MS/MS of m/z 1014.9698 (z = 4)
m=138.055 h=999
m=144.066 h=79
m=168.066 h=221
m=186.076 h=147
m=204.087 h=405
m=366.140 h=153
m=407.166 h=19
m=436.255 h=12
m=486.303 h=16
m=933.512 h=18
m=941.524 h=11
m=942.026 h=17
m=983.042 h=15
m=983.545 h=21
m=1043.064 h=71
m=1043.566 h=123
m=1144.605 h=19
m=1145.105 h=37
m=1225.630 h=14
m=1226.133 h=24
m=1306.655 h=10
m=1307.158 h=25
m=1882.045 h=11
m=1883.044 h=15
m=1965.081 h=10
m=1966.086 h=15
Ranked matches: unknown

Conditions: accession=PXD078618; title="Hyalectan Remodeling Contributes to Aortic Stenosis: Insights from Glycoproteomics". Sample: Homo sapiens. Experimental condition: material: aortic valve leaflet; extract: guanidine HCl extract, glycopeptide enriched (HILIC-Z); multiplexed groups: control valve, noncalcified and calcified regions of diseased valve, pooled reference. enzyme=trypsin. The peptide ions were fragmented by HCD; the mass spectrometer was Orbitrap Ascend.